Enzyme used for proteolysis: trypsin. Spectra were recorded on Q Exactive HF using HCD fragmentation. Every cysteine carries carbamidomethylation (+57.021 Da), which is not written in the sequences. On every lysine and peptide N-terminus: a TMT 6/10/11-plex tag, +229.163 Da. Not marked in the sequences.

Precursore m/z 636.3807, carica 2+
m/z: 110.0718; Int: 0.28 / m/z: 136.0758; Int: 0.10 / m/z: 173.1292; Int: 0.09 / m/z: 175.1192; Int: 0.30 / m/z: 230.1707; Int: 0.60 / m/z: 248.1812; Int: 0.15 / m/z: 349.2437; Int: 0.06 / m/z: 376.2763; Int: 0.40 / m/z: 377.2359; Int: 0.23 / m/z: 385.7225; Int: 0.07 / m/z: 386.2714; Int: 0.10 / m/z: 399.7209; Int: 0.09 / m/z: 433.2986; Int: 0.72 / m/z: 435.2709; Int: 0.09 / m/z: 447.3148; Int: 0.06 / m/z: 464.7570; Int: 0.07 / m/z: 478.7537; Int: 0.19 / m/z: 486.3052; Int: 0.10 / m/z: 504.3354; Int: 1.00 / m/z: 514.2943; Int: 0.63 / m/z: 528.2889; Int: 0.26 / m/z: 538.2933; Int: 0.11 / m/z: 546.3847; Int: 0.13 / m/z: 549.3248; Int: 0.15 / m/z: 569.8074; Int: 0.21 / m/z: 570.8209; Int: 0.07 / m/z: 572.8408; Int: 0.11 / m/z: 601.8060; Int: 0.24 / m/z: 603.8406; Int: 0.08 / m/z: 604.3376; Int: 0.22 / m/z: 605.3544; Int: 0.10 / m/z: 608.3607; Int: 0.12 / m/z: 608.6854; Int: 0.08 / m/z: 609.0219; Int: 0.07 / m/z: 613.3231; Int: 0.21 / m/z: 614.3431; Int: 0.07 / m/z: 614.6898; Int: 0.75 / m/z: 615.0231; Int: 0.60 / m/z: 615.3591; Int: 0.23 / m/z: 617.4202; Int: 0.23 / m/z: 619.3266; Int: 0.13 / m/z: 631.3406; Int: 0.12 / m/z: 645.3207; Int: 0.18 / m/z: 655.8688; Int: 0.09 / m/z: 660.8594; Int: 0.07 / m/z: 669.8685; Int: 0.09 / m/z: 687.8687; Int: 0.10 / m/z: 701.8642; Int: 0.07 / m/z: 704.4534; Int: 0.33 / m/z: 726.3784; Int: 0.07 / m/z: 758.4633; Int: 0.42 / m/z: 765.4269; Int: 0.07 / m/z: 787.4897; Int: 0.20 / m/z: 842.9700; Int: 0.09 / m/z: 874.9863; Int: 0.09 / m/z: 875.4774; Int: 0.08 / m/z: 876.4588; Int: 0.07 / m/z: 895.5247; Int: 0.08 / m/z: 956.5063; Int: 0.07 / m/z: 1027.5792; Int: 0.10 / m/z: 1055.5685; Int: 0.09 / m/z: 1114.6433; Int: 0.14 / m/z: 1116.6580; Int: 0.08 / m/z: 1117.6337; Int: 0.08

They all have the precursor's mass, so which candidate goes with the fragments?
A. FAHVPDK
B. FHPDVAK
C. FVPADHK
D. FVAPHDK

Best fit: B
A count of matched b and y ions gives 3 for A, 8 for B, 3 for C and 3 for D.

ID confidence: strong, 90%
Ions assigned:
  376.2763 y1
  447.3148 y2
  546.3847 y3
  758.4633 y5
  895.5247 y6
  377.2359 b1
  514.2943 b2
  726.3784 b4
  349.2437 a1
  486.3052 a2
  110.0718 Imm-H
  230.1707 tag ion